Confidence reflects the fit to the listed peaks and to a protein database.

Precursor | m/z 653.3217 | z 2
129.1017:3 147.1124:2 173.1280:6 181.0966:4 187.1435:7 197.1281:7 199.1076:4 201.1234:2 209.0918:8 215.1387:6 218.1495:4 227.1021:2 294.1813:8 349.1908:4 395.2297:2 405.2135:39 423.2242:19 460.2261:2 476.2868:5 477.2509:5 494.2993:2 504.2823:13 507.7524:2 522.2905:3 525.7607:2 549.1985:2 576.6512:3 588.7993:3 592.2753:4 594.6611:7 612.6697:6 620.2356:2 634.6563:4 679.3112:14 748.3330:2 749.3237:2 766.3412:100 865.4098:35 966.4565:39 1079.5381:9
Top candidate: EPITVSSDQMAK [almost certain]
Mods: none | Error: +0.5 ppm | Cleavages seen: 11 of 11 | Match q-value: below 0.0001 | Precursor neutral mass: 1304.629 Da
What each peak is:
129.1017: y1-H2O
147.1124: y1
187.1435: IT-CO internal
197.1281: IT-H2O internal
199.1076: a2
201.1234: y2-NH3
209.0918: b2-H2O
215.1387: IT internal
218.1495: y2
227.1021: b2
349.1908: y3
423.2242: b4-H2O
460.2261: y4-NH3
477.2509: y4
522.2905: b5-H2O
588.7993: y11++
592.2753: y5
679.3112: y6
748.3330: y7-H2O
766.3412: y7
865.4098: y8
966.4565: y9
1079.5381: y10

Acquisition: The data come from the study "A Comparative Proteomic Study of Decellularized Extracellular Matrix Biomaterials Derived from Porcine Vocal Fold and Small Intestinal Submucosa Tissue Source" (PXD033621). The biological material was derived from Sus scrofa. Sample conditions: material: vocal fold; treatment: native (not decellularized). Digestion: trypsin. The peptides were measured on Orbitrap Fusion.